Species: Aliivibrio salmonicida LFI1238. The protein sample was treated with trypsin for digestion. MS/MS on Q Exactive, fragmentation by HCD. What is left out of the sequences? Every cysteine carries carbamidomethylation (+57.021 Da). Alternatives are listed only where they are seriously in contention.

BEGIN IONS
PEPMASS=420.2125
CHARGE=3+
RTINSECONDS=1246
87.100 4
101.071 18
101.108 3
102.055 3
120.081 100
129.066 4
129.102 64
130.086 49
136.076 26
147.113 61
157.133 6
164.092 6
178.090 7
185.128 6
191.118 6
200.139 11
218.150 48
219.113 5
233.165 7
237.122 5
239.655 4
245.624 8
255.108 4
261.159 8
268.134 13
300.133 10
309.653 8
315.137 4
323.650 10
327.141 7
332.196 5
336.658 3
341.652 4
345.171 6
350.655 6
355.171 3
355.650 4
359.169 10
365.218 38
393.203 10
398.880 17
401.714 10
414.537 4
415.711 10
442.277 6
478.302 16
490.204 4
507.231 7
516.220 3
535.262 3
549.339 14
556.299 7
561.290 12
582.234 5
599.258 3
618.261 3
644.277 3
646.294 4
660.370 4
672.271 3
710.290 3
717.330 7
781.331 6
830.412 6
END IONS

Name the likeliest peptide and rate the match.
{"M[Oxidation]DRYQALFAK": "99%"}

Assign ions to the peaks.
147.113 is y1 +K, 218.150 is y2 +A, 365.218 is y3 +F, 478.302 is y4 +L, 239.655 is y4²⁺, 549.339 is y5 +A, 556.299 is y9²⁺, 582.234 is b4, 710.290 is b5 +Q, 355.650 is b5²⁺, 781.331 is b6 +A, 129.102 is y1-H2O, 130.086 is y1-NH3, 200.139 is y2-H2O, 660.370 is y6-NH3, 355.171 is b3-CH4SO, 646.294 is b5-CH4SO, 717.330 is b6-CH4SO, 830.412 is b7-CH4SO, 398.880 is precursor-CH4SO³⁺, 414.537 is precursor-NH3³⁺, 157.133 is int(AL-CO), 185.128 is int(AL), 191.118 is int(FA-CO), 219.113 is int(FA), 233.165 is int(LF-CO), 261.159 is int(LF), 332.196 is int(ALF), 101.071 is immonium Q, 101.108 is immonium K, 120.081 is immonium F, 136.076 is immonium Y

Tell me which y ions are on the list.
y1, y2, y3, y4, y5 and y9.

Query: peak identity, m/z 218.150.
m/z 218.150 is assigned as y2, that is, the last 2 residues (AK), charge 1+.

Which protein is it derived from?
Tryptophan synthase alpha chain (trpA, B6EJA2), residues 1 to 10.

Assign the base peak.
m/z 120.081: immonium F, the immonium ion of phenylalanine.